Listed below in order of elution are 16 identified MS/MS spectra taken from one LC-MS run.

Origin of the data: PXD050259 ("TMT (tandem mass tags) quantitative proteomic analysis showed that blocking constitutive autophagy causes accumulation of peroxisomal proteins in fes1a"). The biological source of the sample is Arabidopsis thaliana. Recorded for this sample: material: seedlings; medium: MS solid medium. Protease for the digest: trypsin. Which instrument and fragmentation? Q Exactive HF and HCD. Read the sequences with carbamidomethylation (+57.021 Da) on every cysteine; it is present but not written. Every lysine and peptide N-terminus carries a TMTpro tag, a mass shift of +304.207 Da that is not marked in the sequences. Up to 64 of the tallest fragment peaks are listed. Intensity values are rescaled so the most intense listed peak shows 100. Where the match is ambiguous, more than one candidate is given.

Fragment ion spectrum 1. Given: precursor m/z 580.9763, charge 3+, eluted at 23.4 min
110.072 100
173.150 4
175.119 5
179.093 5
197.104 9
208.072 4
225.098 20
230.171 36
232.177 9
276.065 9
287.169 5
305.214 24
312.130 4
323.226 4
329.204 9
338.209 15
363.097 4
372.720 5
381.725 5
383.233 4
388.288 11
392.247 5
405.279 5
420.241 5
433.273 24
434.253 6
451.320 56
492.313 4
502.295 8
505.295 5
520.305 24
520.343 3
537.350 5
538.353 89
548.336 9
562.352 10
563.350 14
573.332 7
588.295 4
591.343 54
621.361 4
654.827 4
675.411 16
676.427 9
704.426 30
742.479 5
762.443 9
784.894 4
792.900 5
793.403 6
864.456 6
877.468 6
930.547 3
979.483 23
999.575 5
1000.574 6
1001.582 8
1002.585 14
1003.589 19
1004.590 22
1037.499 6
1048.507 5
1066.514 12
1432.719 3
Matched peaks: 451.320 y1 +K | 538.353 y2 +S | 675.411 y3 +H | 338.209 y3^2+ | 762.443 y4 +S | 381.725 y4^2+ | 877.468 y5 +D | 1037.499 y6 +C | 654.827 y9^2+ +SAL | 433.273 b1 +Q | 520.305 b2 +S | 591.343 b3 +A | 704.426 b4 +L | 864.456 b5 +C | 979.483 b6 +D | 1066.514 b7 +S | 520.343 y2-18 | 329.204 y3-18^2+ | 372.720 y4-18^2+ | 502.295 b2-18 | 573.332 b3-18 | 1048.507 b7-18 | 405.279 a1 | 492.313 a2 | 563.350 a3 | 676.427 a4 | 197.104 SH-28 internal | 225.098 SH internal | 276.065 CD internal | 312.130 SHS internal | 363.097 CDS internal | 110.072 immonium H | 305.214 intact tag
Best candidate: QSALCDSHSK
Match confidence: 0.99

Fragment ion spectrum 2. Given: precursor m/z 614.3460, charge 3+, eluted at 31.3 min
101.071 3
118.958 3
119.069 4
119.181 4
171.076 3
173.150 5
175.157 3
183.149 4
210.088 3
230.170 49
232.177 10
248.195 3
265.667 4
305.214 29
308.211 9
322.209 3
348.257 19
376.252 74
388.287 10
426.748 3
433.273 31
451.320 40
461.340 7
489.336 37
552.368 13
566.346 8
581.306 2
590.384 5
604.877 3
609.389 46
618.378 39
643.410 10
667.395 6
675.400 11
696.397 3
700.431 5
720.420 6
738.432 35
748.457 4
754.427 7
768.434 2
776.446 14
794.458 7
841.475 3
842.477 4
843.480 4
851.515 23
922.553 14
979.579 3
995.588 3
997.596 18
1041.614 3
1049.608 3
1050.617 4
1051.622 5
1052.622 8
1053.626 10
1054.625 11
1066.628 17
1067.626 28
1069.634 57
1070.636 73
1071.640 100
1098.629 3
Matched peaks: 451.320 y1 +K | 566.346 y2 +D | 667.395 y3 +T | 754.427 y4 +S | 433.273 b1 +Q | 643.410 b3 +PI | 700.431 b4 +G | 101.071 immonium Q | 305.214 intact tag
Best candidate: QPIGTSAQSTDK
Match confidence: 0.90

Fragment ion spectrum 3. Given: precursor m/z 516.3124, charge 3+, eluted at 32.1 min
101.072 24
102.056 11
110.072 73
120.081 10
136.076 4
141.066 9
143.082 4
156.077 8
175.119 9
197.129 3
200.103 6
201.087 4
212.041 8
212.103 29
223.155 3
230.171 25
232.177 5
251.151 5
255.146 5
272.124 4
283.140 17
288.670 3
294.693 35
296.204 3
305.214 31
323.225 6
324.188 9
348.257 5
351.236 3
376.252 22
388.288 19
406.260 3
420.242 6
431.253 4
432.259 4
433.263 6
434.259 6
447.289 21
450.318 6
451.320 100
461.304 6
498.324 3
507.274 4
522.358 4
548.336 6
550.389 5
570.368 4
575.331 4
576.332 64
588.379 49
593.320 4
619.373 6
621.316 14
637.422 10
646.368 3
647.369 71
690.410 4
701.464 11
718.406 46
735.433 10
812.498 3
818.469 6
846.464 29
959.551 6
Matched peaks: 451.320 y1 +K | 588.379 y2 +H | 294.693 y2^2+ | 701.464 y3 +L | 351.236 y3^2+ | 376.252 b1 +A | 447.289 b2 +A | 576.332 b3 +E | 647.369 b4 +A | 718.406 b5 +A | 846.464 b6 +Q | 959.551 b7 +L | 570.368 y2-18 | 812.498 y4-17 | 348.257 a1 | 548.336 a3 | 619.373 a4 | 690.410 a5 | 818.469 a6 | 143.082 AA internal | 200.103 AQ internal | 201.087 AE internal | 223.155 LH-28 internal | 251.151 LH internal | 272.124 AEA internal | 101.072 immonium Q | 102.056 immonium E | 110.072 immonium H | 305.214 intact tag
Best candidate: AAEAAQLHK
Match confidence: 0.99

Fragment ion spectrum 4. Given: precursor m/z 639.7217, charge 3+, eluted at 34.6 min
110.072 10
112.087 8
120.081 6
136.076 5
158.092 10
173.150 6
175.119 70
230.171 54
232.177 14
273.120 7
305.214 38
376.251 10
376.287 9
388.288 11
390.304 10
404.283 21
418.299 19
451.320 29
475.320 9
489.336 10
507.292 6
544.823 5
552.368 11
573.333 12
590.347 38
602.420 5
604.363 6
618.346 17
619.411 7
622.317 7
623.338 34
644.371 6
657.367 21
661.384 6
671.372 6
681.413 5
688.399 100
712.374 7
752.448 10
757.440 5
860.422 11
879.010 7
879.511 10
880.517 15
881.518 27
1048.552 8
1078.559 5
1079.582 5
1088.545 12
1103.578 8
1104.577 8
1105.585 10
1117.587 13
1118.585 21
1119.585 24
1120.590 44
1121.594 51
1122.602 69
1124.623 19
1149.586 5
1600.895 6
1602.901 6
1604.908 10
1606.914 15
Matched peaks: 451.320 y1 +K | 552.368 y2 +T | 681.413 y3 +E | 752.448 y4 +A | 757.440 y8^2+ | 404.283 b1 +V | 475.320 b2 +A | 604.363 b3 +E | 376.287 a1 | 305.214 intact tag
Best candidate: VAEKEAETK
Match confidence: 0.90

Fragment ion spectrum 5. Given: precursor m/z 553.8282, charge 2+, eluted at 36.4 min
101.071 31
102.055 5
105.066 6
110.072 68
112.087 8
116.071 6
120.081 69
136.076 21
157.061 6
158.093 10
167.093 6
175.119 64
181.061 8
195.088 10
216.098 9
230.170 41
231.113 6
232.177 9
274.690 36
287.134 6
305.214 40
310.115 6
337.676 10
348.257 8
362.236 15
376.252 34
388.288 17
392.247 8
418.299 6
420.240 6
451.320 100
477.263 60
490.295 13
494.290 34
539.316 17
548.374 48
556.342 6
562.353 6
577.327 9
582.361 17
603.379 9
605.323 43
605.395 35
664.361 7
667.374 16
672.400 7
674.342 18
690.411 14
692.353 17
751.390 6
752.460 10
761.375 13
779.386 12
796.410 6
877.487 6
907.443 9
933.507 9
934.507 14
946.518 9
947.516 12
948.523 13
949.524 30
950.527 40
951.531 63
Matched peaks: 175.119 y1 +R | 376.252 b1 +A | 490.295 b2 +N | 603.379 b3 +L | 690.411 b4 +S | 158.093 y1-17 | 287.134 y2-17 | 672.400 b4-18 | 348.257 a1 | 102.055 immonium E | 112.087 immonium R-17 | 305.214 intact tag
Best candidate: ANLSIER
Match confidence: 0.85
Could also be: ANISLER, 0.05
Further peaks fit a co-eluting peptide: GDQSSQFGPK, charge 3, m/z 553.64; its peaks: 451.320 y1 | 477.263 b2 | 548.374 y2 | 605.323 b3 | 605.395 y3 | 692.353 b4 | 752.460 y4 | 779.386 b5 | 907.443 b6

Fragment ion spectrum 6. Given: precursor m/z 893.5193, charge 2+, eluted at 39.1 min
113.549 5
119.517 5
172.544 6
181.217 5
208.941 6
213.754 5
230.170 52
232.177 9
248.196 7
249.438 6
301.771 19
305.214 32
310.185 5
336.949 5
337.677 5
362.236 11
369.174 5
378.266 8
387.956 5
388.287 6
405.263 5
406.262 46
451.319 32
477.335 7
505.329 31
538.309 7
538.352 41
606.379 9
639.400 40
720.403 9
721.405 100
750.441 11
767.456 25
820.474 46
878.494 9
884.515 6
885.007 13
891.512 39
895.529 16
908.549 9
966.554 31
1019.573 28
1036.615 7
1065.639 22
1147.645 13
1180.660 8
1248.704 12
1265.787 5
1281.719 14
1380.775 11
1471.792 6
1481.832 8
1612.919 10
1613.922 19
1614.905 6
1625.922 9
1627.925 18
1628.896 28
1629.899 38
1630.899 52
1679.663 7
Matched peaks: 451.319 y1 +K | 538.352 y2 +S | 639.400 y3 +T | 767.456 y4 +Q | 895.529 y5 +Q | 966.554 y6 +A | 1065.639 y7 +V | 1180.660 y8 +D | 1281.719 y9 +T | 1380.775 y10 +V | 406.262 b1 +T | 505.329 b2 +V | 606.379 b3 +T | 721.405 b4 +D | 820.474 b5 +V | 891.512 b6 +A | 1019.573 b7 +Q | 1147.645 b8 +Q | 750.441 y4-17 | 878.494 y5-17 | 378.266 a1 | 477.335 a2 | 884.515 precursor-18^2+ | 885.007 precursor-17^2+ | 305.214 intact tag
Best candidate: TVTDVAQQTSK
Match confidence: 0.90

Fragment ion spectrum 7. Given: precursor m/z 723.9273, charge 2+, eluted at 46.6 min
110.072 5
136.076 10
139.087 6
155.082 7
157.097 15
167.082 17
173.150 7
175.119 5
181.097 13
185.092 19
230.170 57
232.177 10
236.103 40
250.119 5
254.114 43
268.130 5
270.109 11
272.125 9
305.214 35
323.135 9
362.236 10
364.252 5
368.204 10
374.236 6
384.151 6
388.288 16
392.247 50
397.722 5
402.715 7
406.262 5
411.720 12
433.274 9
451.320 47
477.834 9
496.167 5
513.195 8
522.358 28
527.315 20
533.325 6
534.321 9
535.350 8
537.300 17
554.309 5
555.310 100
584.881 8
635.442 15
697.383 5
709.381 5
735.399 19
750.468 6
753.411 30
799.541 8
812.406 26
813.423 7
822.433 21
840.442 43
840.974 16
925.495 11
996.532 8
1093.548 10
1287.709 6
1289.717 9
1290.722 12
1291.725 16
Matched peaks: 451.320 y1 +K | 522.358 y2 +A | 635.442 y3 +L | 750.468 y4 +D | 362.236 b1 +G | 433.274 b2 +A | 534.321 b3 +T | 697.383 b4 +Y | 812.406 b5 +D | 925.495 b6 +L | 996.532 b7 +A | 136.076 immonium Y | 305.214 intact tag
Best candidate: GATYDLAK
Match confidence: 0.99

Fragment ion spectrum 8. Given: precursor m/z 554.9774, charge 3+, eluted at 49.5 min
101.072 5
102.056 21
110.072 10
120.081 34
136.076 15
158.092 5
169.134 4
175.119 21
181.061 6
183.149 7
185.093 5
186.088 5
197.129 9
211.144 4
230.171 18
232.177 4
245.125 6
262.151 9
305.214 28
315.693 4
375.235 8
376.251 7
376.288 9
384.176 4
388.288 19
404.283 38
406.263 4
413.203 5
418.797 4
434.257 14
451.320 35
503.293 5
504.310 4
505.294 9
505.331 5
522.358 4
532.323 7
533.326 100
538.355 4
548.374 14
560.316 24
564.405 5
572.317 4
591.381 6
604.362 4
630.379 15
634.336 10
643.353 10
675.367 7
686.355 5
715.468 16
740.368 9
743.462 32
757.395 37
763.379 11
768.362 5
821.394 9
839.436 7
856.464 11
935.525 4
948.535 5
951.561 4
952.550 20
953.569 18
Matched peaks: 175.119 y1 +R | 262.151 y2 +S | 375.235 y3 +I | 503.293 y4 +Q | 560.316 y5 +G | 821.394 y7 +NM(ox) | 404.283 b1 +V | 533.326 b2 +E | 630.379 b3 +P | 743.462 b4 +L | 158.092 y1-17 | 245.125 y2-17 | 643.353 y6-64 | 757.395 y7-64 | 856.464 y8-64 | 376.288 a1 | 505.331 a2 | 715.468 a4 | 101.072 immonium Q | 102.056 immonium E | 305.214 intact tag
Best candidate: VEPLVNM(ox)GQISR
Match confidence: 0.99

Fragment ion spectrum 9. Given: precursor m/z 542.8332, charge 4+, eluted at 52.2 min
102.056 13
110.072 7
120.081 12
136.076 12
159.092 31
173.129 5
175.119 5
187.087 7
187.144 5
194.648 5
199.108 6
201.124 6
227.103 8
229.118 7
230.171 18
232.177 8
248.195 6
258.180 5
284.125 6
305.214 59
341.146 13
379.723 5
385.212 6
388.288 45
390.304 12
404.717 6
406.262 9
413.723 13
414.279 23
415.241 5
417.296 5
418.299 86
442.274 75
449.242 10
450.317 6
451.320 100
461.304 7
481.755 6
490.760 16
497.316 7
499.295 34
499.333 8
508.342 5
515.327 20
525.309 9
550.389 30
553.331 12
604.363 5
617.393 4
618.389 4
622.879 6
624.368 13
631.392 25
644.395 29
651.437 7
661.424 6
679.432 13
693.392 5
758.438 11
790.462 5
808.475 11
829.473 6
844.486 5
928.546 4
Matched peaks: 451.320 y1 +K | 550.389 y2 +V | 679.432 y3 +E | 808.475 y4 +E | 418.299 b1 +L | 644.395 b3 +PE | 758.438 b4 +N | 829.473 b5 +A | 631.392 b6^2+ +K | 661.424 y3-18 | 790.462 y4-18 | 622.879 b6-17^2+ | 390.304 a1 | 341.146 PEN internal | 618.389 NAK internal | 844.486 PENAK internal | 102.056 immonium E | 305.214 intact tag
Best candidate: LPENAKVEEVK
Match confidence: 0.99

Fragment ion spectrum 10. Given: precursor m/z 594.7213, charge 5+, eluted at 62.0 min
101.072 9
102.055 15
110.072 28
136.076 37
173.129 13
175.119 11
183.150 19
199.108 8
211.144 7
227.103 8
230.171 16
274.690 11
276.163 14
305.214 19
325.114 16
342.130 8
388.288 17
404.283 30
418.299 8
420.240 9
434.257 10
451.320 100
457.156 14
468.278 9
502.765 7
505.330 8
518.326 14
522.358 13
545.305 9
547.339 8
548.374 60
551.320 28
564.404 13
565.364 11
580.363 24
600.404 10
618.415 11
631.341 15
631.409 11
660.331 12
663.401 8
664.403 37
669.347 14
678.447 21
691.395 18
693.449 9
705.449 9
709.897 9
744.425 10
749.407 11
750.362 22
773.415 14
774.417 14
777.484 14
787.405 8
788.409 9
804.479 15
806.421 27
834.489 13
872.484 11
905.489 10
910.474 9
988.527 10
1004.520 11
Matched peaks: 175.119 y1 +R | 669.347 y5 | 709.897 y9^2+ | 774.417 y10^2+ +E | 420.240 b1 +D | 750.362 b4 +QSD | 101.072 immonium Q | 102.055 immonium E | 110.072 immonium H | 136.076 immonium Y | 305.214 intact tag
Best candidate: DQSDYVSIPIEGPYKPPHYR
Match confidence: 0.90

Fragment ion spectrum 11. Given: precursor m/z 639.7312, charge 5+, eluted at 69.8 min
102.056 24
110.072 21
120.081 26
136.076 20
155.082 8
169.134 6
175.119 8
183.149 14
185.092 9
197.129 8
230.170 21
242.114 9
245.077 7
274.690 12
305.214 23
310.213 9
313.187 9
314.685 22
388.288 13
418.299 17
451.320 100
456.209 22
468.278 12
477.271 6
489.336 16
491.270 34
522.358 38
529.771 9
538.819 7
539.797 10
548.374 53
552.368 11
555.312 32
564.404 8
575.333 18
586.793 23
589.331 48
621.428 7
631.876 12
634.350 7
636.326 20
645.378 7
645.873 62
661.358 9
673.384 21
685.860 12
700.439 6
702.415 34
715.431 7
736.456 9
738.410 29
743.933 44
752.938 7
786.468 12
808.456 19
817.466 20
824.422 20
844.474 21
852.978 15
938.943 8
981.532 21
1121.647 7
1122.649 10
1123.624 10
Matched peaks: 451.320 y1 +K | 522.358 y2 +A | 621.428 y3 +V | 736.456 y4 +D | 538.819 y8^2+ | 661.358 b4 | 824.422 b5 +Y | 529.771 b7^2+ +PH | 586.793 b8^2+ +N | 636.326 b9^2+ +V | 685.860 b10^2+ +V | 938.943 b14^2+ | 242.114 PSG internal | 313.187 NVV internal | 456.209 PSGVD internal | 102.056 immonium E | 110.072 immonium H | 120.081 immonium F | 136.076 immonium Y | 305.214 intact tag
Best candidate: NNAGYPHNVVFDEDEIPSGVDVAK
Match confidence: 0.99

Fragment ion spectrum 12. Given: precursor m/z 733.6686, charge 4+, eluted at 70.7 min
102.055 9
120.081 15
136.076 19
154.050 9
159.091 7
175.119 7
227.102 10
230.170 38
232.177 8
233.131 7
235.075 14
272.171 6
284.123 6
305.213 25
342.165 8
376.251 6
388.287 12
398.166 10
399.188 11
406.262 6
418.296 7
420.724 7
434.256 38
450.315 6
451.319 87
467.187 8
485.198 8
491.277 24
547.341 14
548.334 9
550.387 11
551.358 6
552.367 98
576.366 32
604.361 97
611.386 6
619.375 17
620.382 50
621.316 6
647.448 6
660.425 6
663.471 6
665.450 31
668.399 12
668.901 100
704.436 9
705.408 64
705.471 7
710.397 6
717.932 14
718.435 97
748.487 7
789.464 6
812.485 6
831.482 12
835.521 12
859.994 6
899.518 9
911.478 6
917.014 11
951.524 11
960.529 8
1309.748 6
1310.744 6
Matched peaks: 451.319 y1 +K | 552.367 y2 +T | 665.450 y3 +I | 812.485 y4 +M(ox) | 899.518 y5 +S | 434.256 b1 +E | 547.341 b2 +L | 660.425 b3 +L | 789.464 b4 +E | 611.386 b5^2+ +K | 668.901 b6^2+ +D | 718.435 b7^2+ +V | 831.482 b9^2+ +PE | 859.994 b10^2+ +G | 917.014 b11^2+ +N | 960.529 b12^2+ +S | 748.487 y4-64 | 835.521 y5-64 | 951.524 b12-18^2+ | 406.262 a1 | 227.102 PE internal | 235.075 SM(ox) internal | 284.123 PEG internal | 398.166 PEGN internal | 485.198 PEGNS internal | 548.334 KD internal | 102.055 immonium E | 305.213 intact tag
Best candidate: ELLEKDVPEGNSLSM(ox)ITK
Match confidence: 0.99

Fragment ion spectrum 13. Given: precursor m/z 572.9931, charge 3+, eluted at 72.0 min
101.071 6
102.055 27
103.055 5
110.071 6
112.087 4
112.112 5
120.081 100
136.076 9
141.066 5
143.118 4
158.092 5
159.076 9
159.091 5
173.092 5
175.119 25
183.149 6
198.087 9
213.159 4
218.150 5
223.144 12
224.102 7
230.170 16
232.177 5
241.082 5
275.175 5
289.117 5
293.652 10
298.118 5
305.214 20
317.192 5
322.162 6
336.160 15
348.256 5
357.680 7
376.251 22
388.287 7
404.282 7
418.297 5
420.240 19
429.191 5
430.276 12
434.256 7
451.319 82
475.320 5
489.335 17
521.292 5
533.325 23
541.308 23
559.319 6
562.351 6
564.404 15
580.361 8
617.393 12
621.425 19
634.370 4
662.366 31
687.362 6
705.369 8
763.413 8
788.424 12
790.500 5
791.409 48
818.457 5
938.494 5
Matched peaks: 451.319 y1 +K | 564.404 y2 +L | 621.425 y3 +G | 420.240 b1 +D | 533.325 b2 +L | 662.366 b3 +E | 791.409 b4 +E | 634.370 a3 | 763.413 a4 | 141.066 GT-18 internal | 159.076 GT internal | 102.055 immonium E | 120.081 immonium F | 305.214 intact tag
Best candidate: DLEEFGTGLK
Match confidence: 0.99

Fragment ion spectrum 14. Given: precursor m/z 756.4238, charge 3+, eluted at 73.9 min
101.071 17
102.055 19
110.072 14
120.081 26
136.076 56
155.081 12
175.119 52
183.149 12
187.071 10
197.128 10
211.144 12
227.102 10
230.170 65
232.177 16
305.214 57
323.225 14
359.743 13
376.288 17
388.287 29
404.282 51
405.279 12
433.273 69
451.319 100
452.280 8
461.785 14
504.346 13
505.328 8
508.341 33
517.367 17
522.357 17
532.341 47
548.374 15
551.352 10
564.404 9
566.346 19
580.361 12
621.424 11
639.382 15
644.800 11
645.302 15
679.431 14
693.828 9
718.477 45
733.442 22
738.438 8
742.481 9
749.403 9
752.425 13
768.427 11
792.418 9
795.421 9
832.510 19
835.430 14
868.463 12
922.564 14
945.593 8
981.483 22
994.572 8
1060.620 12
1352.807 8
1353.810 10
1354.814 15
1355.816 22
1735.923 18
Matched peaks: 175.119 y1 +R | 922.564 y5 | 461.785 y5^2+ | 1735.923 y12 | 868.463 y12^2+ | 433.273 b1 +Q | 532.341 b2 +V | 742.481 b4 +PL | 405.279 a1 | 504.346 a2 | 101.071 immonium Q | 102.055 immonium E | 305.214 intact tag
Best candidate: QVPLMDEIDTKVDR
Match confidence: 0.90

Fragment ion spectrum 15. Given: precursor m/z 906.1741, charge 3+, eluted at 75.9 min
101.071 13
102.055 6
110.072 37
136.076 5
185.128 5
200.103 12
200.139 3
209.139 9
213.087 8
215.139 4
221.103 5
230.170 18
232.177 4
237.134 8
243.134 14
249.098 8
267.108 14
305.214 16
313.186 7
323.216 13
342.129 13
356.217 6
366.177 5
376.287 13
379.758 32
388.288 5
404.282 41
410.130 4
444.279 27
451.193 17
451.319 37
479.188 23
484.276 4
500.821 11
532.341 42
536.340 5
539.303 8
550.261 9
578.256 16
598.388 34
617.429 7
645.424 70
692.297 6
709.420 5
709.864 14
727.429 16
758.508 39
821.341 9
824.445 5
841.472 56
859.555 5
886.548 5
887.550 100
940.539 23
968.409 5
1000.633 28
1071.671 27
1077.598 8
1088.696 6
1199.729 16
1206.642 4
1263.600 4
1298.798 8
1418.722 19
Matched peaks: 451.319 y1 +K | 598.388 y2 +F | 727.429 y3 +E | 841.472 y4 +N | 940.539 y5 +V | 1077.598 y6 +H | 539.303 y6^2+ | 1206.642 y7 +E | 1418.722 y9 +PD | 709.864 y9^2+ | 404.282 b1 +V | 532.341 b2 +Q | 645.424 b3 +L | 758.508 b4 +L | 887.550 b5 +E | 1000.633 b6 +I | 1071.671 b7 +A | 1199.729 b8 +Q | 1298.798 b9 +V | 709.420 y3-18 | 824.445 y4-17 | 376.287 a1 | 617.429 a3 | 859.555 a5 | 185.128 IA internal | 200.103 AQ internal | 209.139 HV-28 internal | 213.087 PD internal | 215.139 LE-28 internal | 237.134 HV internal | 243.134 LE internal | 249.098 EH-18 internal | 267.108 EH internal | 313.186 IAQ internal | 342.129 PDE internal | 356.217 LLE internal | 366.177 EHV internal | 479.188 PDEH internal | 484.276 QLLE internal | 578.256 PDEHV internal | 692.297 PDEHVN internal | 101.071 immonium Q | 102.055 immonium E | 110.072 immonium H | 305.214 intact tag
Best candidate: VQLLEIAQVPDEHVNEFK
Match confidence: 0.99

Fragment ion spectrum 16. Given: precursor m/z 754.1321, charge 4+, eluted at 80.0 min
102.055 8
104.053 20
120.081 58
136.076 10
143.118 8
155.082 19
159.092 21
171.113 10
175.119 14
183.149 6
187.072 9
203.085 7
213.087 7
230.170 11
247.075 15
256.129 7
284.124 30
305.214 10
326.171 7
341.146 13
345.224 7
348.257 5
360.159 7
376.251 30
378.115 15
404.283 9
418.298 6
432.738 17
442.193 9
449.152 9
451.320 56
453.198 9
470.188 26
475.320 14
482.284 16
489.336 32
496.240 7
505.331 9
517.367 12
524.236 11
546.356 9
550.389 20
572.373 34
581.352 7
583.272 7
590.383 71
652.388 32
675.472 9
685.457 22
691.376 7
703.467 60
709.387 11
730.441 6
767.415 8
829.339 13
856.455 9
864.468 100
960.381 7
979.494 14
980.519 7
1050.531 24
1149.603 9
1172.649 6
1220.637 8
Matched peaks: 175.119 y1 +R | 345.224 y3 +AV | 482.284 y4 +H | 581.352 y5 +V | 652.388 y6 +A | 767.415 y7 +D | 864.468 y8 +P | 432.738 y8^2+ | 979.494 y9 +D | 1050.531 y10 +A | 1149.603 y11 +V | 1220.637 y12 +A | 376.251 b1 +A | 489.336 b2 +I | 590.383 b3 +T | 703.467 b4 +L | 1172.649 b9 | 572.373 b3-18 | 685.457 b4-18 | 348.257 a1 | 675.472 a4 | 143.118 AV-28 internal | 155.082 PG internal | 171.113 AV internal | 187.072 GE internal | 203.085 MA internal | 213.087 DP internal | 247.075 MD internal | 284.124 PGE internal | 341.146 PGEG internal | 360.159 IMD internal | 378.115 MDM internal | 449.152 DMMA internal | 470.188 PGEGE internal | 583.272 PGEGEI internal | 102.055 immonium E | 104.053 immonium M | 305.214 intact tag
Best candidate: AITLPGEGEIMDMMAVADPDAVHAVR
Match confidence: 0.99